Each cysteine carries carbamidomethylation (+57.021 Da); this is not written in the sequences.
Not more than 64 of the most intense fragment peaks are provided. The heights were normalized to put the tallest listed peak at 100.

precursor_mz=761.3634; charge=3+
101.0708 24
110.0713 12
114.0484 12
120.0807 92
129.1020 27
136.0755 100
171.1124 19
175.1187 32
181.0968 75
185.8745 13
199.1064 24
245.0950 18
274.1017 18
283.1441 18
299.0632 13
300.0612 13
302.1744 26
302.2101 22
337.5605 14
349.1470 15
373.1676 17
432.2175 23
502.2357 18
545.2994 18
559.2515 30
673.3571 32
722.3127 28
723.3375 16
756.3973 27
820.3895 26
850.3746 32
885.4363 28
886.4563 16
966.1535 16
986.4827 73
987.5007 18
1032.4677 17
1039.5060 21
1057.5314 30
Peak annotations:
175.12  y(1)+
432.22  y(3)+
545.30  y(4)+
673.36  y(6)+
820.39  y(7)+
245.10  b(2)+
502.24  b(5)+
559.25  b(6)+
722.31  b(7)+
850.37  b(8)+
756.40  y(7)-CH4SO+
885.44  y(8)-CH4SO+
986.48  y(9)-CH4SO+
1032.47  y(9)-H2O+
181.10  b(2)-CH4SO+
349.15  int. GYQ
101.07  immonium Q
136.08  immonium Y
Interpretation: M(ox)PSAVGYQPTLATEM(ox)GALQER - secure, 99%
Elemental formula: C96H156N26O34S2 | Mass error: -1.5 ppm | Intensity explained: 57% | Bonds covered: 10 of 20 | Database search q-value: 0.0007 | Protein match: ATP synthase subunit beta, chloroplastic (atpB, A0T0D2) | Order not fixed by the main ion series: M1-P2, S3-V5, P9-E14, G16-A17, Q19-E20

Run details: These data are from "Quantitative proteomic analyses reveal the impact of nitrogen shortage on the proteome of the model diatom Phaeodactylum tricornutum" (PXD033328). Sampled organism(s): Phaeodactylum tricornutum. Recorded for this sample: strain: Pt1 CCMP2561; material: cells; time: 7 days. The peptides come from proteins digested with trypsin. Fragmentation was carried out by HCD, with Q Exactive HF as the instrument.